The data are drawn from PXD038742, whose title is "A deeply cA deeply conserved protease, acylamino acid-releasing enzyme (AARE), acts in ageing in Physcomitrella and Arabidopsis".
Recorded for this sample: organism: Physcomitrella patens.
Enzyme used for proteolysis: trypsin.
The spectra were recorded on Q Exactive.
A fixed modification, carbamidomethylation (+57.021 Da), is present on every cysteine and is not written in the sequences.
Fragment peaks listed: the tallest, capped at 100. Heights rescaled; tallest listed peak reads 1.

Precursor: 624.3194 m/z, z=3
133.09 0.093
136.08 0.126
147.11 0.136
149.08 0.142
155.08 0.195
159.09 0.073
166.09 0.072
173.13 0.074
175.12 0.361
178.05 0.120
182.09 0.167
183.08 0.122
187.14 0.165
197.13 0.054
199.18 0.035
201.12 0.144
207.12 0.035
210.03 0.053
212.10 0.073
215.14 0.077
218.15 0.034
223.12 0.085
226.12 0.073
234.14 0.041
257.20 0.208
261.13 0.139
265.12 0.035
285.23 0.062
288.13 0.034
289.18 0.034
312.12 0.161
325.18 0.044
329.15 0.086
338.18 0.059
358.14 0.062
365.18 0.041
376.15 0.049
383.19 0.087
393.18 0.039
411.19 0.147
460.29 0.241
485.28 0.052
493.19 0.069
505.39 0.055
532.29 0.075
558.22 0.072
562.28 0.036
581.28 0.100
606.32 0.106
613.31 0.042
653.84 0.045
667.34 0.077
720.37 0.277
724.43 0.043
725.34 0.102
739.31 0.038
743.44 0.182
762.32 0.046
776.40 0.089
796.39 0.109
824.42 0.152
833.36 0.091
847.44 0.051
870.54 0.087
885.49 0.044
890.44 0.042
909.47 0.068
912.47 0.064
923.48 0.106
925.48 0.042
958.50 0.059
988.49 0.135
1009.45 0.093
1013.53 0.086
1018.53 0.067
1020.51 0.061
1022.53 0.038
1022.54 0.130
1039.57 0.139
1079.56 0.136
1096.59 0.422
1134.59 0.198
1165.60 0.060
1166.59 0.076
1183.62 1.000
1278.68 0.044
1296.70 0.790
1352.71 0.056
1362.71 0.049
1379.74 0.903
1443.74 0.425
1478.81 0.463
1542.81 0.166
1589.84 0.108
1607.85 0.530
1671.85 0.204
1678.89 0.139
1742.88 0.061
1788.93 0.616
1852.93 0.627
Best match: QAEVM[Oxidation]ISGPGPGRDTALR
Confidence in the match: high
Other candidates: none
Chemical formula: C77H131N25O27S
Theoretical neutral mass: 1869.9367 Da
Share of listed intensity explained: 51%
Backbone bonds with an ion: 11 of 17
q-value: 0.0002
Residues the ladder does not order: P9-G10, P11-D14, T15-L17
Peak identities: 175.12 -> y1, 182.09 -> b2-H2O, 183.08 -> b2-NH3, 212.10 -> GPG internal, 312.12 -> b3-NH3, 329.15 -> b3, 358.14 -> EVM[Oxidation]-H2O internal, 376.15 -> EVM[Oxidation] internal, 411.19 -> b4-NH3, 460.29 -> y4, 558.22 -> b5-NH3, 885.49 -> y8, 925.48 -> y9-NH3, 1022.54 -> y10-NH3, 1039.57 -> y10, 1079.56 -> y11-NH3, 1096.59 -> y11, 1165.60 -> y12-H2O, 1166.59 -> y12-NH3, 1183.62 -> y12, 1278.68 -> y13-H2O, 1296.70 -> y13, 1379.74 -> y14-CH4SO, 1443.74 -> y14, 1478.81 -> y15-CH4SO, 1542.81 -> y15, 1607.85 -> y16-CH4SO, 1671.85 -> y16, 1678.89 -> y17-CH4SO, 1742.88 -> y17